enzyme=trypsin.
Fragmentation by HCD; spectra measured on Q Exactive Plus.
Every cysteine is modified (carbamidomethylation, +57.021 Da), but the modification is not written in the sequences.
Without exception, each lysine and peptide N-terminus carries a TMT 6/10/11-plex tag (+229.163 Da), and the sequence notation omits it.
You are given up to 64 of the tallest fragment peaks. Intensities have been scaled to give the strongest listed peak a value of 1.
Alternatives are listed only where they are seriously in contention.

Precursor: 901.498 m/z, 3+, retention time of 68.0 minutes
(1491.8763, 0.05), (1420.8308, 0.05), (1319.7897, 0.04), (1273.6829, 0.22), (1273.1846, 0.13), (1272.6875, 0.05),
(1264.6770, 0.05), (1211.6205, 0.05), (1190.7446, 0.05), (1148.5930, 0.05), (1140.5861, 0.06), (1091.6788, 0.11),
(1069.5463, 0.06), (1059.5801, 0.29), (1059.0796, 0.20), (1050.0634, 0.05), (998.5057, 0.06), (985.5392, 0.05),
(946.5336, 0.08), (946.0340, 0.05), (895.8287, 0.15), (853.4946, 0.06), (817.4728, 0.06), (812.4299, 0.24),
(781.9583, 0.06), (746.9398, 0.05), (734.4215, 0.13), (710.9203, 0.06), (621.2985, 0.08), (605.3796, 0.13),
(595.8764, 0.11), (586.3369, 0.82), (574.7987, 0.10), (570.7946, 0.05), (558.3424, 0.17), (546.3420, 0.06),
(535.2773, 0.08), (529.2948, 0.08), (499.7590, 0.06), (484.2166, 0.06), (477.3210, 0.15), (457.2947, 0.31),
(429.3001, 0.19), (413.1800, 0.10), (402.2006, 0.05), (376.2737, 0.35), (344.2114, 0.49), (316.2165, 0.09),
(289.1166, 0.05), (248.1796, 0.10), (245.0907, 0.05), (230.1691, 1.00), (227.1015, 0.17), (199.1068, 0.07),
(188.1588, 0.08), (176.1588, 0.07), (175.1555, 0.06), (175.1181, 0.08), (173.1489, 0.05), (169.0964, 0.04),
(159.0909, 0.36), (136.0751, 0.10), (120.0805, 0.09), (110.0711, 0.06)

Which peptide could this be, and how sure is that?
NLEPEWAAAATEVKEQTK, probability 99%

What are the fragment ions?
W immonium 159.09 | int EP-28 199.11 | int EP 227.10 | cleaved tag 230.17 | a_1 316.22 | b_1 344.21 | y_1 376.27 | int PEW 413.18 | a_2 429.30 | b_2 457.29 | y_2 477.32 | int PEWA 484.22 | y_5^2+ 546.34 | a_3 558.34 | b_3 586.34 | y_6^2+ 595.88 | y_3 605.38 | y_8^2+ 710.92 | y_4 734.42 | y_10^2+ 781.96 | b_5 812.43 | y_11^2+ 817.47 | precursor-17^3+ 895.83 | y_13^2+ 946.03 | y_13^2+ iso1 946.53 | b_6 998.51 | y_15^2+ 1059.08 | y_15^2+ iso1 1059.58 | b_7 1069.55 | y_5 1091.68 | b_8 1140.59 | y_6 1190.74 | b_9 1211.62 | y_7 1319.79 | y_8 1420.83 | y_9 1491.88

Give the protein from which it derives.
Protein disulfide-isomerase A6 (Pdia6, Q922R8), residues 195 to 212.

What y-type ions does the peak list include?
y1, y2, y3, y4, y5, y6, y7, y8, y9, y10, y11, y13 and y15.

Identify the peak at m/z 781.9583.
Ion: y_10^2+. m/z: 781.9583. Corresponds to the last 10 residues (AATEVKEQTK), charge 2+.

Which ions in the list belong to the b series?
b1, b2, b3, b5, b6, b7, b8 and b9.